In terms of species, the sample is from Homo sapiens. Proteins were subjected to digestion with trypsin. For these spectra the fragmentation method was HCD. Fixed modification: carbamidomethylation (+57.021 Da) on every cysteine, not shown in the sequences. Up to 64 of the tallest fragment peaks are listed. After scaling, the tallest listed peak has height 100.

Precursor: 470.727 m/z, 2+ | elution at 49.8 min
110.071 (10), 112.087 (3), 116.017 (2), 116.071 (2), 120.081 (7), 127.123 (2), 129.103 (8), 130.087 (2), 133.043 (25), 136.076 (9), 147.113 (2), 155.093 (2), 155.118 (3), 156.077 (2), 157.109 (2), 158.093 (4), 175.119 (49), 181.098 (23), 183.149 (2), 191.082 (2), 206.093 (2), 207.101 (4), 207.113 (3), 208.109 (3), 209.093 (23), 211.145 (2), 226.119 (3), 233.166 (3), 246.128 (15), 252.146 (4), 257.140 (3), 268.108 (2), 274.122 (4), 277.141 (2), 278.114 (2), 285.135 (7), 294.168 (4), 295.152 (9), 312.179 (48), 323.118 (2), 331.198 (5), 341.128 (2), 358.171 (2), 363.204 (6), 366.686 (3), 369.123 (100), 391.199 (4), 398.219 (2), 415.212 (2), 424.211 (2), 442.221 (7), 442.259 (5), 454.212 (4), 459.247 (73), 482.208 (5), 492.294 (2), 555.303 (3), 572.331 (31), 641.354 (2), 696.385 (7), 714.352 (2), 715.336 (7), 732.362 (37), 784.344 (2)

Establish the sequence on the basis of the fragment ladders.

Converting the precursor at m/z 470.727 (2+) to neutral mass gives 939.439 Da.

y-ion series, C-terminus onward, starting at 19.018 (water plus a proton):
y1 175.119: +156.101 = R
y2 312.179: +137.060 = H
y3 459.247: +147.068 = F
y4 572.331: +113.084 = L/I
y5 732.362: +160.031 = C(+57.02)
Taking the last y ion from MH+ leaves 208.08 = maybe A + H; order not shown

The b series is read from the N-terminus and starts from a proton (1.007):
b2 209.093: +208.086 = maybe A + H; order not shown
b3 369.123: +160.030 = C(+57.02)
b4 482.208: +113.085 = L/I
Whole peptide (MH+, less water) minus the last b ion: 440.23 = an unassigned stretch

Partial sequence: [208.086]CLFHR. L stands for leucine or isoleucine, which have the same mass.

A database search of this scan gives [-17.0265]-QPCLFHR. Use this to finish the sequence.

Gap 208.086 -> [-17.0265]-QP (208.085)
Whole peptide: calculated 939.439 Da, measured 939.439.

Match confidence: 99%
Fragment annotation: [(175.119, "y1"), (312.179, "y2"), (459.247, "y3"), (572.331, "y4"), (732.362, "y5"), (366.686, "y5(2+)"), (415.212, "y6(2+)"), (209.093, "b2"), (369.123, "b3"), (482.208, "b4"), (157.109, "y1-H2O"), (158.093, "y1-NH3"), (294.168, "y2-H2O"), (295.152, "y2-NH3"), (442.221, "y3-NH3"), (555.303, "y4-NH3"), (715.336, "y5-NH3"), (358.171, "y5-NH3(2+)"), (191.082, "b2-H2O"), (181.098, "a2"), (341.128, "a3"), (454.212, "a4"), (246.128, "CL-CO internal"), (257.140, "FH-CO internal"), (274.122, "CL internal"), (285.135, "FH internal"), (398.219, "LFH internal"), (110.071, "Imm-H"), (112.087, "Imm-R-NH3"), (120.081, "Imm-F"), (133.043, "Imm-C(cam)")]